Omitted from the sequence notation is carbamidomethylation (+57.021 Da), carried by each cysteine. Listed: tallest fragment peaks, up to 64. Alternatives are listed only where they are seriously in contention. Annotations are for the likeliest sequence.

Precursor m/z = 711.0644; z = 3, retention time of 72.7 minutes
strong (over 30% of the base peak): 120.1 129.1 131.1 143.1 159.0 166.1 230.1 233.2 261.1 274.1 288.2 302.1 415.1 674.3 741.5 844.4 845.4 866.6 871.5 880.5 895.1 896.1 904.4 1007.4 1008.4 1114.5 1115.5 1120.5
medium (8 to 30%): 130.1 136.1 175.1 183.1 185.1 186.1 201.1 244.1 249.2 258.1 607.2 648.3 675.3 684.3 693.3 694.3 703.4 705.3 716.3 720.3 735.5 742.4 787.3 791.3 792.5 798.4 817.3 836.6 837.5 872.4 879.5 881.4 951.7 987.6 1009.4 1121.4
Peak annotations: 895.1 is y18++ | 230.1 is b3 | 1114.5 is y11 or b12 | 159.0 is b2 | 120.1 is immonium F | 129.1 is y1-H2O | 415.1 is y12+++ | 131.1 is a2 | 866.6 is y17++ | 904.4 is y9 | 951.7 is y19++ | 987.6 is y20++ | 791.3 is y8 | 607.2 is y6 | 720.3 is y7 | 735.5 is y15++ | 705.3 is prec-H2O+++ | 703.4 is y7-NH3
Sequence: SAALGFDGLGKPILAINSTTGK
Posterior probability: 0.99
Modifications: none
Molecular formula: C95H159N25O30
Theoretical neutral mass: 2130.1685 Da
Bond coverage: 10 of 21
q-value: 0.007
Protein's organism: Exaiptasia diaphana
Order not fixed by the main ion series: S1-A2, F6-D7, G8-G10, K11-I13, N17-K22

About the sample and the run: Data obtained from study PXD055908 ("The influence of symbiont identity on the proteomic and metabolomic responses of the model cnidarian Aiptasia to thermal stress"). The sample was sourced from Exaiptasia diaphana. Sample conditions: material: host tissue fraction (symbionts removed). The digestion used trypsin. The measurements used Orbitrap Fusion Lumos as the mass spectrometer and HCD for fragmentation. Fragment m/z values are accurate only to about 0.5.